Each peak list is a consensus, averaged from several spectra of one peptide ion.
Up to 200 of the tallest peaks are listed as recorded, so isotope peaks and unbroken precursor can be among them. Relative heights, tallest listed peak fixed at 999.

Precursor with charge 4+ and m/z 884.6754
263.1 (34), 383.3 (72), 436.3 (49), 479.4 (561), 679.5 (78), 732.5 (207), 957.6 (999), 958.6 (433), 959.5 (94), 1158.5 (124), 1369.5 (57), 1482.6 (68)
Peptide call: ALAPLGNLIAFDVHSTDYC[Carbamidomethyl]GDFSNPEGVAETVR
Estimated confidence: 0.60
Next best: n/a
Explained peaks: 479.4 (y9++) | 732.5 (b8-H2O+) | 957.6 (y9+) | 1158.5 (y11+)

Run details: The analysed material came from Escherichia coli. Fragmentation method: HCD. Low-resolution MS/MS; allow 0.5 m/z on fragment masses.